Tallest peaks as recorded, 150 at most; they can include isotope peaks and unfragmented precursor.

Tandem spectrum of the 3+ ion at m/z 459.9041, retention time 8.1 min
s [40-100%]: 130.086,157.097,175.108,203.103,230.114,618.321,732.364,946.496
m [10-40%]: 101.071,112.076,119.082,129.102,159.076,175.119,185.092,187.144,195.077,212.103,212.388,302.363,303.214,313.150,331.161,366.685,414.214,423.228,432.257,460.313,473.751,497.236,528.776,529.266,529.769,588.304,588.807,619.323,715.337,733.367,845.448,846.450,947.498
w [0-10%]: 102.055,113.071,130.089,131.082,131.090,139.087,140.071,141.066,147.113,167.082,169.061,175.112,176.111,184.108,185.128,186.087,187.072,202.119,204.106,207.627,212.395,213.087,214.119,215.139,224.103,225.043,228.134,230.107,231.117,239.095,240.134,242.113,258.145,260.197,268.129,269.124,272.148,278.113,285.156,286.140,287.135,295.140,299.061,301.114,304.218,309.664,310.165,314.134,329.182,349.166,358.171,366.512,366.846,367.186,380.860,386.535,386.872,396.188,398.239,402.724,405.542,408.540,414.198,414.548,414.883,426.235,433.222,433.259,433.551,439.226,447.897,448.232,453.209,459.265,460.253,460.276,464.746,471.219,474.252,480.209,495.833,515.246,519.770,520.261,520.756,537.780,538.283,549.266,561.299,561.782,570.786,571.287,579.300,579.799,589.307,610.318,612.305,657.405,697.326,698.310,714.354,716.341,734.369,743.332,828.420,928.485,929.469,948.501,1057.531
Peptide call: TTTQTINGEEKR [0.99]
Monoisotopic mass: 1376.6896 Da
Cleavages seen: 10 of 11
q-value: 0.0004
Protein: Protein translocase subunit SecD (secD, A0A128WSD9)
Location: 375-386
Protein's organism: Legionella pneumophila
Ion assignments: 101.071 is imm Q; 102.055 is imm E; 159.076 is int GE-CO; 169.061 is int GE-H2O; 175.108 is a2; 175.119 is y1; 176.111 is a2 isotope; 185.092 is b2-H2O; 187.072 is int GE; 187.144 is int TI-CO; 202.119 is int TQ-CO; 203.103 is b2; 204.106 is b2 isotope; 207.627 is y3-H2O++; 212.103 is int TQ-H2O; 215.139 is int TI; 228.134 is int IN; 230.114 is int TQ; 231.117 is int TQ isotope; 240.134 is int EK-H2O; 258.145 is int EK; 272.148 is y4-H2O++; 285.156 is int ING; 286.140 is b3-H2O; 301.114 is int NGE; 303.214 is y2; 304.218 is y2 isotope; 309.664 is y5++; 310.165 is y5++ isotope; 313.150 is int TTQ-H2O; 329.182 is int TIN; 331.161 is int TTQ; 358.171 is y6-NH3++; 366.685 is y6++; 367.186 is y6++ isotope; 414.198 is b4-H2O; 423.228 is y7++; 432.257 is y3; 433.259 is y3 isotope; 464.746 is y8-H2O++; 473.751 is y8++; 474.252 is y8++ isotope; 515.246 is b5-H2O; 528.776 is y9-H2O++; 529.266 is y9-NH3++; 529.769 is y9-NH3++ isotope; 537.780 is y9++; 538.283 is y9++ isotope; 561.299 is y4; 579.300 is y10-H2O++; 579.799 is y10-H2O++ isotope; 588.304 is y10++; 588.807 is y10++ isotope; 589.307 is y10++ 2nd isotope; 618.321 is y5; 619.323 is y5 isotope; 714.354 is y6-H2O; 715.337 is y6-NH3; 716.341 is y6-NH3 isotope; 732.364 is y6; 733.367 is y6 isotope; 734.369 is y6 2nd isotope; 828.420 is y7-NH3; 845.448 is y7; 846.450 is y7 isotope; 928.485 is y8-H2O; 929.469 is y8-NH3; 946.496 is y8; 947.498 is y8 isotope; 948.501 is y8 2nd isotope; 1057.531 is y9-NH3

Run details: The sample was sourced from Legionella pneumophila. The proteins were cleaved with trypsin. The spectra come from Q Exactive, and fragmentation was by HCD.